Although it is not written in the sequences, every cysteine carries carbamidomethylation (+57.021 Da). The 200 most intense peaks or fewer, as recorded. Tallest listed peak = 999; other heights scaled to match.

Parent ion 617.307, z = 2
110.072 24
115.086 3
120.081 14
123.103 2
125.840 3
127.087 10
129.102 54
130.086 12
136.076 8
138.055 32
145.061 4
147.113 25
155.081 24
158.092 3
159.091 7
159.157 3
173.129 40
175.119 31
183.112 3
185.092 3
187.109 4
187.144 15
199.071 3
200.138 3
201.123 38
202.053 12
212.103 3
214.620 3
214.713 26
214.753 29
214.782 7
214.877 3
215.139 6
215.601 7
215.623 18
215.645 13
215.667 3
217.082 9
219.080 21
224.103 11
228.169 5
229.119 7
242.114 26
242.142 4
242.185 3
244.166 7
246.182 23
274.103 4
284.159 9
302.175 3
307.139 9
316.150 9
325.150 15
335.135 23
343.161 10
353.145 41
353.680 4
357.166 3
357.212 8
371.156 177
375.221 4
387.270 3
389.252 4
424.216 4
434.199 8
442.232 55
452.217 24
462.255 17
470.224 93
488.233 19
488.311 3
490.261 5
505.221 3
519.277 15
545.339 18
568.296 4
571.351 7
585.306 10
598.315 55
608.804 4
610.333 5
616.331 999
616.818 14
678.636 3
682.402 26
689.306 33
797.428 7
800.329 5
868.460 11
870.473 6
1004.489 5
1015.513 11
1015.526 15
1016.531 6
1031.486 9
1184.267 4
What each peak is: y1 175.119, y3 387.270, y4 488.311, y5 545.339, y6 682.402, y7 797.428, y8 868.460, y9 1015.526, b2 219.080, y1-NH3 158.092, b2-CH4SO 155.081, precursor-CH4SO++ 585.306, precursor-NH3++ 608.804, imm(H) 110.072, imm(F) 120.081, y9 13C 1016.531
Candidates, best first:
#1 AM[+15.9949]FADHGTVLR | strong, 90%
Modified residues: oxidation on M2 | Explained intensity: 9% | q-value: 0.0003 | Neutral mass: 1232.599 Da | Stretches of unproven order: A1-M2, V9-L10

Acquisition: The sample is from Brachypodium distachyon. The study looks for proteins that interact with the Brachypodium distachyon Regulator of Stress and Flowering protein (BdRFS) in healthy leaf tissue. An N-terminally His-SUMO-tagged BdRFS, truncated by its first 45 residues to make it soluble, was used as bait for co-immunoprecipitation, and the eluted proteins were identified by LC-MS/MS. Digest: trypsin. Instrument of acquisition: Q Exactive HF. The peak lists were processed by MaxQuant, which moves fragments of known charge to their 1+ m/z.